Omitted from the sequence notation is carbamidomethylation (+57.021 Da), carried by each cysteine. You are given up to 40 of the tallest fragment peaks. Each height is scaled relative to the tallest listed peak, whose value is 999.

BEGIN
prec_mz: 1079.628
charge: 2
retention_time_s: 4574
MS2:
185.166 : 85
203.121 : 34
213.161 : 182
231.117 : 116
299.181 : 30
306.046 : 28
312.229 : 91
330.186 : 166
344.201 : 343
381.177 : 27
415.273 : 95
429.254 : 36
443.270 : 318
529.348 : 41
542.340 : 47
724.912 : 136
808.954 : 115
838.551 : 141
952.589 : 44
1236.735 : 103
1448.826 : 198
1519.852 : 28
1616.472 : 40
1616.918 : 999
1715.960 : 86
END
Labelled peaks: y5 = 529.348, y8 = 838.551, y9 = 952.589, y12 = 1236.735, y14 = 1448.826, y14²⁺ = 724.912, y15 = 1519.852, y16 = 1616.918, y16²⁺ = 808.954, y17 = 1715.960, b2 = 213.161, b3 = 344.201, b4 = 443.270, b5 = 542.340, y3-H2O = 299.181, a2 = 185.166, a4 = 415.273, int(VM-CO) = 203.121, int(VM) = 231.117, int(VLV) = 312.229, int(VMV) = 330.186, int(PAPD) = 381.177, int(VMVV) = 429.254
Peptide: IVMVVPAPDGNLNPLVLVAAR (very high)
Intensity explained: 98%
Cleavages seen: 10 of 20
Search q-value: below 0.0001
Protein: Histidinol dehydrogenase (hisD, Q57F99)
Observed mass: 2157.241 Da
Order not fixed by the main ion series: I1-V2, P8-D9, G10-L12, P14-V16, L17-R21

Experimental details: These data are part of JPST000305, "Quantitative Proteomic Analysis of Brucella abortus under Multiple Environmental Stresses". Sampled organism(s): Brucella abortus. Brucella abortus was exposed for 3 h to seven single stresses (serum, nutrient starvation, acid/heat/salt/osmotic, peroxide/nitric oxide, oxygen deficiency, iron limitation, polymyxin B) and a combined multi-stress, then compared with a control grown in tryptic soy broth. Label-free proteomics quantified the proteome changes, with two biological and two technical replicates per condition. Proteins were subjected to digestion with trypsin. Data acquired on Q Exactive.